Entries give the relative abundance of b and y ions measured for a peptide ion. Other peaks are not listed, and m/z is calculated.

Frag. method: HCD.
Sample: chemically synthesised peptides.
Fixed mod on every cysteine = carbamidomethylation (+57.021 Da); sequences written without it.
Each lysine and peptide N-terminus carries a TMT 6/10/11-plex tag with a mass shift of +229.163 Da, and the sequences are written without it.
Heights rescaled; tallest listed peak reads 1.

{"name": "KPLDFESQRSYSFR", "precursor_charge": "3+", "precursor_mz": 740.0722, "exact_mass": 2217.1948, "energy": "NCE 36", "ms2": {"653.812": [1.00, "y(10)(2+)"],"912.592": [0.48, "b(4)"],"175.119": [0.40, "y(1)"],"456.800": [0.37, "b(4)(2+)"],"587.428": [0.34, "b(1)"],"1022.549": [0.32, "b(13)(2+)"],"515.757": [0.31, "y(8)(2+)"],"816.394": [0.29, "y(13)(2+)"],"659.315": [0.14, "y(5)"],"294.218": [0.09, "b(1)(2+)"],"594.855": [0.09, "b(6)(2+)"],"1306.617": [0.09, "y(10)"],"1188.703": [0.08, "b(6)"],"949.015": [0.07, "b(12)(2+)"],"638.371": [0.06, "b(7)(2+)"],"780.451": [0.05, "b(9)(2+)"],"322.187": [0.04, "y(2)"],"409.219": [0.04, "y(3)"],"399.286": [0.03, "b(3)(2+)"],"530.334": [0.03, "b(5)(2+)"],"572.283": [0.03, "y(4)"],"702.400": [0.03, "b(8)(2+)"],"711.326": [0.03, "y(11)(2+)"],"408.212": [0.02, "y(6)(2+)"],"472.241": [0.02, "y(7)(2+)"],"580.278": [0.02, "y(9)(2+)"],"943.474": [0.02, "y(7)"],"1631.781": [0.02, "y(13)"],"342.744": [0.01, "b(2)(2+)"]}}

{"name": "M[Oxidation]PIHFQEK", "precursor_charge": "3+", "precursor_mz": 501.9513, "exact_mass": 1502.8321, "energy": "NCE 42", "ms2": {"505.318": [1.00, "y(2)"],"376.276": [0.92, "y(1)"],"633.377": [0.88, "y(3)"],"780.445": [0.72, "y(4)"],"377.206": [0.68, "b(1)"],"587.342": [0.55, "b(3)"],"459.256": [0.30, "y(5)(2+)"],"362.704": [0.18, "b(4)(2+)"],"474.258": [0.08, "b(2)"],"564.324": [0.07, "y(7)(2+)"],"917.504": [0.07, "y(5)"],"724.401": [0.06, "b(4)"],"317.192": [0.05, "y(3)(2+)"],"390.726": [0.02, "y(4)(2+)"],"515.798": [0.02, "y(6)(2+)"]}}

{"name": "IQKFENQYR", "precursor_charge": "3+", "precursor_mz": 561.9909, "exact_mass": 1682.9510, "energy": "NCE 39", "ms2": {"175.119": [1.00, "y(1)"],"552.845": [0.85, "b(5)(2+)"],"609.866": [0.74, "b(6)(2+)"],"414.789": [0.64, "b(3)(2+)"],"673.895": [0.52, "b(7)(2+)"],"488.323": [0.49, "b(4)(2+)"],"671.359": [0.48, "y(8)(2+)"],"343.254": [0.43, "b(1)"],"580.284": [0.41, "y(4)"],"755.427": [0.31, "b(8)(2+)"],"471.313": [0.19, "b(2)"],"607.330": [0.16, "y(7)(2+)"],"338.182": [0.15, "y(2)"],"856.395": [0.13, "y(6)"],"709.326": [0.10, "y(5)"],"466.241": [0.08, "y(3)"],"1213.653": [0.02, "y(7)"],"1218.725": [0.01, "b(6)"]}}

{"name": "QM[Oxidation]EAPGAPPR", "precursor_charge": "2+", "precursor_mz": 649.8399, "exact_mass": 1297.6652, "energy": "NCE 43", "ms2": {"358.229": [1.00, "b(1)"],"665.373": [0.92, "y(7)"],"369.224": [0.72, "y(3)"],"594.336": [0.67, "y(6)"],"175.119": [0.48, "y(1)"],"794.416": [0.28, "y(8)"],"705.344": [0.20, "b(4)"],"634.307": [0.17, "b(3)"],"272.172": [0.15, "y(2)"],"440.262": [0.12, "y(4)"],"930.455": [0.10, "b(7)"],"505.264": [0.08, "b(2)"],"859.418": [0.08, "b(6)"],"497.283": [0.07, "y(5)"]}}

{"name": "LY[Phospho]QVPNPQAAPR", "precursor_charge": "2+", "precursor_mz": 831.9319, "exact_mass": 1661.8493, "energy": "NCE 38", "ms2": {"850.453": [1.00, "y(8)"],"813.411": [0.89, "b(4)"],"714.343": [0.61, "b(3)"],"639.357": [0.45, "y(6)"],"343.254": [0.44, "b(1)"],"272.172": [0.40, "y(2)"],"1024.507": [0.35, "b(6)"],"586.284": [0.23, "b(2)"],"343.209": [0.19, "y(3)"],"414.246": [0.18, "y(4)"],"949.521": [0.16, "y(9)"],"1320.610": [0.15, "y(11)"],"175.119": [0.13, "y(1)"],"1077.580": [0.11, "y(10)"],"753.400": [0.06, "y(7)"],"1488.745": [0.06, "b(11)"],"1391.692": [0.05, "b(10)"],"542.305": [0.04, "y(5)"],"1249.618": [0.03, "b(8)"],"910.464": [0.02, "b(5)"]}}

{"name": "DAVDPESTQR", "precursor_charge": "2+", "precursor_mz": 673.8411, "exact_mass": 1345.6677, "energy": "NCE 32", "ms2": {"717.353": [1.00, "y(6)"],"630.330": [0.96, "b(4)"],"491.257": [0.10, "y(4)"],"345.197": [0.08, "b(1)"],"856.425": [0.08, "b(6)"],"175.119": [0.06, "y(1)"],"515.303": [0.06, "b(3)"],"416.234": [0.05, "b(2)"],"1002.485": [0.05, "y(9)"],"832.380": [0.03, "y(7)"],"931.448": [0.02, "y(8)"],"943.457": [0.02, "b(7)"],"1172.563": [0.02, "b(9)"],"1044.505": [0.01, "b(8)"]}}

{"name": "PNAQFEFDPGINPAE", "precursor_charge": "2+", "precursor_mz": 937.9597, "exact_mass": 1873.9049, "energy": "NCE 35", "ms2": {"1178.568": [1.00, "b(8)"],"316.150": [0.93, "y(3)"],"640.362": [0.48, "b(4)"],"916.473": [0.44, "b(6)"],"787.430": [0.26, "b(5)"],"219.098": [0.24, "y(2)"],"430.193": [0.24, "y(4)"],"512.303": [0.19, "b(3)"],"1063.541": [0.19, "b(7)"],"697.352": [0.15, "y(7)"],"1332.642": [0.15, "b(10)"],"441.266": [0.12, "b(2)"],"148.060": [0.07, "y(1)"],"1445.726": [0.07, "b(11)"],"1559.769": [0.03, "b(12)"]}}